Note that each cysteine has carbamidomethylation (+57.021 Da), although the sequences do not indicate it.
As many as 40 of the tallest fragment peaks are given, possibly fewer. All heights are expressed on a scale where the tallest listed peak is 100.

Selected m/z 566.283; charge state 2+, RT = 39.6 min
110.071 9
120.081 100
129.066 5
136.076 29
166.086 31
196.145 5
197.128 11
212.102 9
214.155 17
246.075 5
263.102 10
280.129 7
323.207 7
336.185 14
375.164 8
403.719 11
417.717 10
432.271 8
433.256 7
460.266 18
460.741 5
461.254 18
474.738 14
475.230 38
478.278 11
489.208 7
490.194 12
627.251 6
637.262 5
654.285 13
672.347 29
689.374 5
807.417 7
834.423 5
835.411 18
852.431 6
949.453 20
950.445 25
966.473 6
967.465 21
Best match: QIVHPNYNF (0.99)
Formula: C53H74N14O14
Share of listed intensity explained: 78%
Bond coverage: 4 of 8
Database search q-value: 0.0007
Protein match: Mast cell protease 1 (Mcpt1, P09650)
Precursor neutral mass: 1130.551 Da
Specificity: one end was not made by the enzyme
Order not fixed by the main ion series: Q1-H4, P5-N6
Assignments:
* 110.071 = H immonium
* 120.081 = F immonium
* 136.076 = Y immonium
* 166.086 = y1
* 212.102 = internal PN
* 214.155 = a2
* 263.102 = y2-NH3
* 280.129 = y2
* 323.207 = b3-H2O
* 336.185 = b6-H2O++
* 375.164 = internal PNY
* 417.717 = b7-H2O++
* 460.266 = b4-H2O
* 461.254 = b4-NH3
* 474.738 = b8-H2O++
* 475.230 = b8-NH3++
* 478.278 = b4
* 489.208 = internal PNYN
* 637.262 = y5-NH3
* 654.285 = y5
* 672.347 = b6-NH3
* 689.374 = b6
* 834.423 = b7-H2O
* 835.411 = b7-NH3
* 852.431 = b7
* 949.453 = b8-NH3
* 966.473 = b8

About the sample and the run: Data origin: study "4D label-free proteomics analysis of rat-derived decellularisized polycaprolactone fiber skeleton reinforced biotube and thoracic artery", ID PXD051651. The biological source of the sample is Rattus norvegicus. Sample details: material: decellularized polycaprolactone fiber reinforced biotube. The enzyme used for digestion was trypsin. Measured on Orbitrap Fusion (HCD).